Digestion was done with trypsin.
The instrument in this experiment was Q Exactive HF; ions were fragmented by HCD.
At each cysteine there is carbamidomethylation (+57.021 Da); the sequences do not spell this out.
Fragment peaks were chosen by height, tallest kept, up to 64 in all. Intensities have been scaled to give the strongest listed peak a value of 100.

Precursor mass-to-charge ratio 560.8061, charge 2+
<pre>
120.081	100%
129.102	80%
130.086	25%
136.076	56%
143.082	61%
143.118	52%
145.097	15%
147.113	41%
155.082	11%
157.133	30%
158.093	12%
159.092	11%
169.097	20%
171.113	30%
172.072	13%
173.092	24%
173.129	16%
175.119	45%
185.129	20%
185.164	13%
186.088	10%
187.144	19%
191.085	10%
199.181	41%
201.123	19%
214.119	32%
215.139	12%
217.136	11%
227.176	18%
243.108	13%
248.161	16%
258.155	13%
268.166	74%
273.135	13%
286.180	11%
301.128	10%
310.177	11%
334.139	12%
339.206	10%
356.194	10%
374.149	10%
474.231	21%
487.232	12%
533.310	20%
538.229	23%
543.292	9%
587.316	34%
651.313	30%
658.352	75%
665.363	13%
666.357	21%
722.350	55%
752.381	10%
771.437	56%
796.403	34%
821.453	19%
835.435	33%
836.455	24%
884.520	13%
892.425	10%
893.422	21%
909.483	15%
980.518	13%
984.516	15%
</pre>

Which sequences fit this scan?
1. ATILALSEM(+15.99)R | 99%

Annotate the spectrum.
658.352	y6-64
268.166	b3-18
771.437	y7-64
722.350	y6
175.119	y1
587.316	y5-64
835.435	y7
651.313	y5
173.092	b2
538.229	y4
474.231	y4-64
145.097	a2
258.155	y2-64
884.520	y8-64
158.093	y1-17
155.082	b2-18
286.180	b3
Likely interfering peptide: AAALMQNLYK [z=2] - b2 143.082, y1 147.113, b3 214.119, y2 310.177, y5 665.363, y6 796.403, y7 909.483, y8 980.518